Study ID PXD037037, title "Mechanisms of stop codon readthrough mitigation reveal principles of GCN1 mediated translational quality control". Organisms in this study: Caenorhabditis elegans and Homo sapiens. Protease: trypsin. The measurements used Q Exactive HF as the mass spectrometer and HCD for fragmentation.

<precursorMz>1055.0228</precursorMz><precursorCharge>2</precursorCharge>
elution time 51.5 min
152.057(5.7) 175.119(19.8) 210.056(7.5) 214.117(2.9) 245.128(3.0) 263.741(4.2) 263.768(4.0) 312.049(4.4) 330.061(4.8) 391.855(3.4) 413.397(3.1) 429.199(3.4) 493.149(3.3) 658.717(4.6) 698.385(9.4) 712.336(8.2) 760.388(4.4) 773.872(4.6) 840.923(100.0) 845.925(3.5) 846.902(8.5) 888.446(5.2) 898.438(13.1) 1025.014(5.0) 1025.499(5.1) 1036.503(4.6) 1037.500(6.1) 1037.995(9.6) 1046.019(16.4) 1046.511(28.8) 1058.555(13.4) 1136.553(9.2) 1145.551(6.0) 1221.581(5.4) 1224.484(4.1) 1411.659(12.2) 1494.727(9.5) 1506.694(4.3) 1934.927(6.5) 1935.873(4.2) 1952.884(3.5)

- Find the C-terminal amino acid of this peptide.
  Arginine, R.

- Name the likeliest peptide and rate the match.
  LAEDLRHEQEQSQQLER
Confidence in the match: near certain, 99%

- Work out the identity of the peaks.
  175.119 y1
429.199 b4
698.385 b6
760.388 y6
773.872 b13-18^2
840.923 y13^2
846.902 b14^2
888.446 y7
898.438 y14^2
1046.019 prec-18^2
1046.511 prec-17^2
1145.551 y9
1221.581 b10
1411.659 y11
1934.927 b16

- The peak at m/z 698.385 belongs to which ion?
  m/z: 698.385 | Ion: b6 | Description: the first 6 residues (LAEDLR), charge 1+

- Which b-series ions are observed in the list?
  b4, b6, b10, b14 and b16.

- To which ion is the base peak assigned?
  m/z 840.923 corresponds to y13^2, i.e. the last 13 residues (LRHEQEQSQQLER), charge 2+.

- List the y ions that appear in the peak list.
  y1, y6, y7, y9, y11, y13 and y14.